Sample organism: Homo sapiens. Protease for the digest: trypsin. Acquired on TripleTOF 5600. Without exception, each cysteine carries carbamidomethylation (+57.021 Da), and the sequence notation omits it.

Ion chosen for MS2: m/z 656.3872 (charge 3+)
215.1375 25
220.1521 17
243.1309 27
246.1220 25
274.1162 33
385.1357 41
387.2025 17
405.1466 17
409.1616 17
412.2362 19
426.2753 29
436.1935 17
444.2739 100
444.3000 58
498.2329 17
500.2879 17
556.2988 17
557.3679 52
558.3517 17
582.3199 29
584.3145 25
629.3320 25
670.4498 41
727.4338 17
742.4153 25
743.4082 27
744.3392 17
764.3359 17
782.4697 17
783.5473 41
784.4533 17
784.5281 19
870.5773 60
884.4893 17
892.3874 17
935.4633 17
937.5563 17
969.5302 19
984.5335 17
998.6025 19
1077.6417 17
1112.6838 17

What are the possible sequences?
{"ELCLLLLNQSLLLPSLK": "almost certain"}

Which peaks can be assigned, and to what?
215.14 -> a2 | 243.13 -> b2 | 387.20 -> int LCL | 426.28 -> y4-H2O | 444.27 -> y4 | 498.23 -> b4-H2O | 500.29 -> int LCLL | 557.37 -> y5 | 629.33 -> b5 | 670.45 -> y6 | 742.42 -> b6 | 783.55 -> y7 | 870.58 -> y8 | 969.53 -> b8 | 1112.68 -> y10

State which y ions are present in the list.
y4, y5, y6, y7, y8 and y10.

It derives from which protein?
NBAS subunit of NRZ tethering complex (NBAS, A2RRP1), residues 2241 to 2257.

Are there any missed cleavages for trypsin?
None.